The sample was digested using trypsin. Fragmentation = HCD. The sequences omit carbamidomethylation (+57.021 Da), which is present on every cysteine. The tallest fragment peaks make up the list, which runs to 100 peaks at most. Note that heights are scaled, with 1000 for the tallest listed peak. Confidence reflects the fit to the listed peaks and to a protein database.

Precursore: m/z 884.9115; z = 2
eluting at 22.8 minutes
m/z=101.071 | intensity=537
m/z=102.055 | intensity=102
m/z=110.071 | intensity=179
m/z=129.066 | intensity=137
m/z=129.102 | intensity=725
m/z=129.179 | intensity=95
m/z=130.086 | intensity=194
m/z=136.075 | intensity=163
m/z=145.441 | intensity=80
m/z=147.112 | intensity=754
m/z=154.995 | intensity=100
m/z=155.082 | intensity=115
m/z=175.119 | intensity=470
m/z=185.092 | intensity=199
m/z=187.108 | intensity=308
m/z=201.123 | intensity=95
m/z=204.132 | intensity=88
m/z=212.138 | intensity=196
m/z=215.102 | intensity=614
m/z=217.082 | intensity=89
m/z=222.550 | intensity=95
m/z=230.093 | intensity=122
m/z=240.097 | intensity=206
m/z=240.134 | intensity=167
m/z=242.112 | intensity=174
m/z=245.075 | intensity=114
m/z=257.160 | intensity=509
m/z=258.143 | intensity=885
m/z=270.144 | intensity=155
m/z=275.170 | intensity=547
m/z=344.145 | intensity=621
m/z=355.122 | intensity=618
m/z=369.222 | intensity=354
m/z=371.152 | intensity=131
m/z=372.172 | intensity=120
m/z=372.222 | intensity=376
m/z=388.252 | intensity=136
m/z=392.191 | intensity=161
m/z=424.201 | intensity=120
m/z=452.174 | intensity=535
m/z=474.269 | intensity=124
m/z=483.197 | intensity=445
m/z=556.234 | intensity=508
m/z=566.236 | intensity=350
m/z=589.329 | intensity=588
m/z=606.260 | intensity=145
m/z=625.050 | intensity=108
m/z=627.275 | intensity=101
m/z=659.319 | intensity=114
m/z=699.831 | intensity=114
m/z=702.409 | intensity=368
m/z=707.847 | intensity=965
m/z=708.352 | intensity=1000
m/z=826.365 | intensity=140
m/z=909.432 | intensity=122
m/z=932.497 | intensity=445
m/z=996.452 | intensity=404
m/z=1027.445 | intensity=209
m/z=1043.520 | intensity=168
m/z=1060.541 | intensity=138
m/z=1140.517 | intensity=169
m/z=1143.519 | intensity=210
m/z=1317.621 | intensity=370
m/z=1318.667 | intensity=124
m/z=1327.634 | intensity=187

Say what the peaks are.
| m/z | ion |
|---|---|
| 708.352 | y12 2+ M+1 |
| 707.847 | y12 2+ |
| 258.143 | y2-NH3 |
| 147.112 | y1 |
| 129.102 | y1-H2O |
| 355.122 | b3 |
| 589.329 | y5 |
| 275.170 | y2 |
| 101.071 | imm. Q |
| 452.174 | b4 |
| 257.160 | y2-H2O |
| 483.197 | int PPCQ |
| 932.497 | y8 |
| 702.409 | y6 |
| 240.097 | b2 |
| 130.086 | y1-NH3 |
| 1043.520 | y9-NH3 |
| 388.252 | y3 |
| 659.319 | y11 2+ |
| 102.055 | imm. E |

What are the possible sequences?
[Gln->pyro-Glu]-QQDPPCQTELSNIQK
Confidence: 99%

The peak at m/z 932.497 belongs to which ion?
m/z 932.497 = y8; the last 8 residues (TELSNIQK), charge 1+.